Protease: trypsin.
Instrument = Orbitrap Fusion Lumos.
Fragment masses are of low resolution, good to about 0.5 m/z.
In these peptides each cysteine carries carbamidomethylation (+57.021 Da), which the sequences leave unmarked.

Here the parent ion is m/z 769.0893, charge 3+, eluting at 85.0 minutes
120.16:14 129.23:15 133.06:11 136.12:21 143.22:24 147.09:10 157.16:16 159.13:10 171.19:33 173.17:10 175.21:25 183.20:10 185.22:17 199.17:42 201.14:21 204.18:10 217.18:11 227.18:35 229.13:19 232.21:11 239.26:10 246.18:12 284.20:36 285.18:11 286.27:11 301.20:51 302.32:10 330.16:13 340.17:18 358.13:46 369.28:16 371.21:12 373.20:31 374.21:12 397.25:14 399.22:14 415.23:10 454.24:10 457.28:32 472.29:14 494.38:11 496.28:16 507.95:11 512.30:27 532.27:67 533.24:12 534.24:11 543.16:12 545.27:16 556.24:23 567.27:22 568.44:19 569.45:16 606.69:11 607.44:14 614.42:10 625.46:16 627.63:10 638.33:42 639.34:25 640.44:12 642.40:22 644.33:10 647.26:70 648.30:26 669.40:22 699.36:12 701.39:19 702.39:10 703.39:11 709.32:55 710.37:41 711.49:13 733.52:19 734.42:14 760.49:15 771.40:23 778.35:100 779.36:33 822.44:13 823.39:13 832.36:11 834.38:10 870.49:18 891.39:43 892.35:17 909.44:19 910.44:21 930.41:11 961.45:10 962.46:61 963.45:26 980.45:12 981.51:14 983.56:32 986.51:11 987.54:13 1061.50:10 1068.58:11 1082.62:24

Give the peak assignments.
| m/z | ion |
|---|---|
| 175.21 | y1+ +R |
| 232.21 | y2+ +G |
| 496.28 | y4+ +TY |
| 567.27 | y5+ +A |
| 638.33 | y6+ +A |
| 709.32 | y7+ +A |
| 822.44 | y8+ +I |
| 909.44 | y9+ +S |
| 980.45 | y10+ +A |
| 171.19 | b2+ +AV |
| 284.20 | b3+ +I |
| 986.51 | b9+ |
| 834.38 | b16++ |
| 157.16 | y1-H2O+ |
| 962.46 | y10-H2O+ |
| 136.12 | imm(Y) |

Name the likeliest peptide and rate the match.
AVIYSNKPLPELASIAAATYGR - 99%